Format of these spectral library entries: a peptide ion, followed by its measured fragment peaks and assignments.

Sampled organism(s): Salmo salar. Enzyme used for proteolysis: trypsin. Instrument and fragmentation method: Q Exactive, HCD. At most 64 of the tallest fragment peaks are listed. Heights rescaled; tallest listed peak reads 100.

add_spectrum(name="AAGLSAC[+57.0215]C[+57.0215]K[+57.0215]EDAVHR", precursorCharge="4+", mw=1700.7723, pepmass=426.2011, msms={
    102.056: (4, "E immonium"),
    110.072: (13, "H immonium"),
    115.087: (74, "a_2"),
    129.103: 6,
    130.087: 4,
    131.082: (20, "int SA-28"),
    133.043: (20, "C(cam) immonium"),
    143.082: (41, "b_2"),
    143.118: (100, "int GL-28"),
    147.113: 6,
    157.096: 5,
    158.093: (4, "y_1-17"),
    159.076: (11, "int SA"),
    159.113: 15,
    171.113: (26, "int GL"),
    175.120: (40, "y_1"),
    178.065: 9,
    183.112: 4,
    186.124: 7,
    187.108: 5,
    200.011: 3,
    200.104: (9, "b_3"),
    225.111: 6,
    240.134: (8, "int GLS-18"),
    258.147: (7, "int GLS"),
    272.487: 4,
    312.178: (25, "y_2"),
    329.127: 4,
    381.852: 4,
    411.246: (11, "y_3"),
    417.246: 5,
    456.238: (6, "y_7^2"),
    482.286: (19, "y_4"),
    513.741: 5,
    536.254: (12, "y_8^2"),
    590.226: (5, "int C[+57.0215]K[+57.0215]ED"),
    594.268: 4,
    597.311: (21, "y_5"),
    607.757: (10, "y_9-17^2"),
    616.270: (19, "y_9^2"),
    651.786: (12, "y_10^2"),
    663.361: 6,
    664.354: 8,
    689.203: 4,
    695.307: (24, "y_11^2"),
    726.356: (18, "y_6"),
    911.480: (5, "y_7"),
    1071.485: (7, "y_8"),
    1644.116: 5
})
How sure: 0.90

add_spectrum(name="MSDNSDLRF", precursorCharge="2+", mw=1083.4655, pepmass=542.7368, msms={
    102.055: 10,
    104.053: (100, "M immonium"),
    120.081: (10, "F immonium"),
    126.055: 11,
    129.102: 16,
    130.086: 11,
    133.061: 4,
    136.075: 9,
    146.063: 45,
    147.112: 28,
    157.060: 4,
    166.085: (4, "y_1"),
    171.076: 12,
    173.128: 9,
    183.112: 4,
    185.055: (5, "int SD-18"),
    189.087: 13,
    191.085: (45, "a_2"),
    199.071: 13,
    201.069: (4, "b_2-18"),
    201.123: (4, "int DL-28"),
    202.082: (8, "int NS"),
    203.065: (7, "int SD"),
    213.087: 9,
    217.082: 5,
    219.080: (23, "b_2"),
    226.081: 5,
    228.134: 7,
    229.118: (3, "int DL"),
    230.077: (6, "int DN"),
    234.124: 5,
    244.093: 9,
    253.166: 3,
    266.149: 4,
    270.192: (6, "int LR"),
    278.152: 17,
    288.202: 12,
    294.145: 7,
    305.161: (5, "y_2-17"),
    312.155: 6,
    316.095: (6, "b_3-18"),
    317.108: (6, "int SDN"),
    322.186: (8, "y_2"),
    334.106: (4, "b_3"),
    365.185: 27,
    381.176: 6,
    426.197: 4,
    435.271: (65, "y_3"),
    512.253: 21,
    550.296: (9, "y_4"),
    555.240: 7,
    623.284: 5,
    637.339: 13,
    638.312: 6,
    641.294: 11,
    719.331: 5,
    734.348: (6, "y_6-17"),
    738.303: 7,
    751.373: (26, "y_6"),
    755.336: 23,
    866.400: (28, "y_7"),
    868.414: 5,
    936.399: (8, "y_8-17"),
    953.432: (39, "y_8")
})
How sure: 0.99

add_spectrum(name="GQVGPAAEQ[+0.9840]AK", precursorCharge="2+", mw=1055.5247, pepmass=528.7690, msms={
    102.055: (2, "E immonium"),
    110.071: 6,
    120.081: 8,
    129.066: 15,
    129.102: (12, "y_1-18"),
    130.086: (7, "y_1-17"),
    136.076: 27,
    141.066: 7,
    147.113: (16, "y_1"),
    152.034: 9,
    155.081: (4, "int GP"),
    157.097: (3, "int VG"),
    158.092: (4, "a_2"),
    169.060: (38, "b_2-17"),
    169.097: (3, "int PA"),
    171.112: 3,
    175.118: 5,
    183.113: 6,
    185.165: 4,
    186.087: (100, "b_2"),
    186.123: 4,
    201.087: (4, "int AE"),
    201.123: (3, "y_2-17"),
    213.159: 11,
    218.150: (6, "y_2"),
    226.118: (2, "int GPA"),
    233.092: 8,
    240.133: (6, "int PAA"),
    243.108: 3,
    246.181: 11,
    261.089: 4,
    268.129: (3, "b_3-17"),
    278.113: 9,
    283.140: 3,
    284.196: 29,
    285.155: (5, "b_3"),
    297.155: (6, "int GPAA"),
    317.218: 16,
    325.150: (4, "b_4-17"),
    329.180: (4, "y_3-18"),
    330.128: (3, "int AEQ[+0.9840]"),
    337.152: 3,
    347.193: (4, "y_3"),
    355.267: 8,
    358.184: (14, "y_7^2"),
    369.174: (3, "int PAAE"),
    383.265: 4,
    458.223: (3, "y_4-18"),
    469.065: 4,
    476.234: (4, "y_4"),
    536.222: 3,
    547.273: (7, "y_5"),
    555.241: 2,
    618.307: (6, "y_6"),
    623.256: 3,
    626.266: 3,
    680.273: 14,
    681.289: 2,
    715.357: (18, "y_7"),
    771.393: 4,
    772.382: (41, "y_8"),
    779.339: 7,
    871.449: (20, "y_9"),
    893.385: 4
})
How sure: 0.99

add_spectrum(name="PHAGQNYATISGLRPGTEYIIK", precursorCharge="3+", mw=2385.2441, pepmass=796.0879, msms={
    110.072: (24, "H immonium"),
    120.081: 2,
    129.102: (21, "y_1-18"),
    130.086: (20, "y_1-17"),
    136.076: (20, "Y immonium"),
    138.055: 5,
    138.066: 2,
    147.113: (33, "y_1"),
    162.102: 7,
    166.061: 31,
    168.066: 2,
    173.128: 3,
    207.124: (14, "a_2"),
    209.103: (11, "int HA"),
    214.119: 15,
    217.109: (3, "b_2-18"),
    235.119: (100, "b_2"),
    242.187: (4, "y_2-18"),
    248.161: 3,
    260.197: (30, "y_2"),
    294.119: 4,
    306.156: (8, "b_3"),
    327.203: 3,
    373.280: (3, "y_3"),
    385.173: (2, "int PGTE"),
    474.257: 6,
    491.234: (3, "b_5"),
    536.346: (5, "y_4"),
    605.277: (3, "b_6"),
    717.371: 3,
    734.377: 3,
    763.738: (14, "y_21^3"),
    767.064: 7,
    767.400: 12,
    790.406: (4, "prec-17^3"),
    798.405: 2,
    818.422: 6,
    917.448: (3, "b_18-17^2"),
    920.498: (4, "y_8"),
    925.961: (10, "b_18^2"),
    940.431: (3, "b_9"),
    949.013: 3,
    958.957: 4,
    961.466: 3,
    963.955: 2,
    993.492: 3,
    993.989: 4,
    998.481: (2, "b_19-18^2"),
    1004.027: (3, "y_18-17^2"),
    1004.497: 5,
    1006.495: 3,
    1007.493: (10, "b_19^2"),
    1015.496: 6,
    1020.506: 5,
    1020.990: 2,
    1041.057: (9, "y_19^2"),
    1050.018: 3,
    1057.609: 22,
    1064.038: (8, "b_20^2"),
    1074.548: 2,
    1076.572: (14, "y_20^2"),
    1121.063: 3,
    1333.730: 4,
    1446.829: (2, "y_13")
})
How sure: 0.99